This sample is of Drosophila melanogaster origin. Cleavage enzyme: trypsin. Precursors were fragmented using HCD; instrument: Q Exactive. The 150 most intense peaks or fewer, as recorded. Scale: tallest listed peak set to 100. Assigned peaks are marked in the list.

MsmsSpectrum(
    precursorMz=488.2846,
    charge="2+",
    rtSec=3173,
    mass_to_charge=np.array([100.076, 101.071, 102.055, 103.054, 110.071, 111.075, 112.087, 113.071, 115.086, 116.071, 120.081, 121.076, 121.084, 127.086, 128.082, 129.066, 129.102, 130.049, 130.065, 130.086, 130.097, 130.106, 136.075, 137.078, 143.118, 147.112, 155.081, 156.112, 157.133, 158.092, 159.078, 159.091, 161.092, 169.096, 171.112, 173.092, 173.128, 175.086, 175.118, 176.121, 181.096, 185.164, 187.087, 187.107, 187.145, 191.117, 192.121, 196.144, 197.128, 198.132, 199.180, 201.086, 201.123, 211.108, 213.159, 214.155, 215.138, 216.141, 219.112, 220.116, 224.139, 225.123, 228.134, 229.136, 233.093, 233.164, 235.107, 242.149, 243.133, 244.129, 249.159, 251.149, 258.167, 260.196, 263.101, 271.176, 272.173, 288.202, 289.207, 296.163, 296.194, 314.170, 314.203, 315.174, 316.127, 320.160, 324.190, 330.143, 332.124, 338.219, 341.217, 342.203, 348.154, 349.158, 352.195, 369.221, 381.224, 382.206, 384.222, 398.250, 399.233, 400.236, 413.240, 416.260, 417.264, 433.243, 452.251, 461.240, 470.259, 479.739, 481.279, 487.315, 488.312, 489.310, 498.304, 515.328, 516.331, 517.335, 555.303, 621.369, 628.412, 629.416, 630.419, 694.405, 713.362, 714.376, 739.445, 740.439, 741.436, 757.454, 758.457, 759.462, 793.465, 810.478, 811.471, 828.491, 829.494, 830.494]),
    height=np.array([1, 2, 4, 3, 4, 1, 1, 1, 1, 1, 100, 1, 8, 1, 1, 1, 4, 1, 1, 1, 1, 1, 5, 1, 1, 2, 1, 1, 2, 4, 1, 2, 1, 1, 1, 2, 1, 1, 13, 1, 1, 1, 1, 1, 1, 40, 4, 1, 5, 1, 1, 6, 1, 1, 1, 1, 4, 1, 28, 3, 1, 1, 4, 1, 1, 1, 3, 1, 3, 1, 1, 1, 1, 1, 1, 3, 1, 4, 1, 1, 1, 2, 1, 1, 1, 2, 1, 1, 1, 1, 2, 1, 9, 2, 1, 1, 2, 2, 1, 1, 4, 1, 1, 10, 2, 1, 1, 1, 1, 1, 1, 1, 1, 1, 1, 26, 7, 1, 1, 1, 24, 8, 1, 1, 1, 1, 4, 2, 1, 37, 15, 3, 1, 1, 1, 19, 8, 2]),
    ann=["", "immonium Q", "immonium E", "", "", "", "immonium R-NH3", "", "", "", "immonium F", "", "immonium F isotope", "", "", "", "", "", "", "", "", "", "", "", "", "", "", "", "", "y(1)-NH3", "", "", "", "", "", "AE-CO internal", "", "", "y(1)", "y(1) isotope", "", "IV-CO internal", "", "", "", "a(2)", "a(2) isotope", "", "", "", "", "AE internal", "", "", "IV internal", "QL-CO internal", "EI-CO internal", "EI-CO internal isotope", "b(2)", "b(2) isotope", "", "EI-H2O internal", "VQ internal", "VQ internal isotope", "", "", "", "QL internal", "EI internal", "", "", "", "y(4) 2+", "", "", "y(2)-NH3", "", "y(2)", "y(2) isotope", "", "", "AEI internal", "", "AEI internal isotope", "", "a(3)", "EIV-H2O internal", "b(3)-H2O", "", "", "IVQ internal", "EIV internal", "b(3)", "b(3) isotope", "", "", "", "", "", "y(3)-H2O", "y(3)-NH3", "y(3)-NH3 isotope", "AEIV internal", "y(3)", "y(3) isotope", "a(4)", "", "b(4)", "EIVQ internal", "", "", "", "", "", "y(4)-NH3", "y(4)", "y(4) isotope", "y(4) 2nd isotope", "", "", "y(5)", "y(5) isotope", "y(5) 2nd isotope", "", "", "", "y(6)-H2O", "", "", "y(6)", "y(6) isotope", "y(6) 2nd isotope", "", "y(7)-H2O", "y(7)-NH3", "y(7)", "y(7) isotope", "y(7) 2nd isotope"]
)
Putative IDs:
1. FAEIVQLR	confident, 99%
Chemical formula: C45H74N12O12
Calculated monoisotopic mass: 974.5549 Da
Error: -0.3 ppm
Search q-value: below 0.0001
From protein: V-type proton ATPase subunit B (Vha55, P31409)
Measured neutral mass: 974.555 Da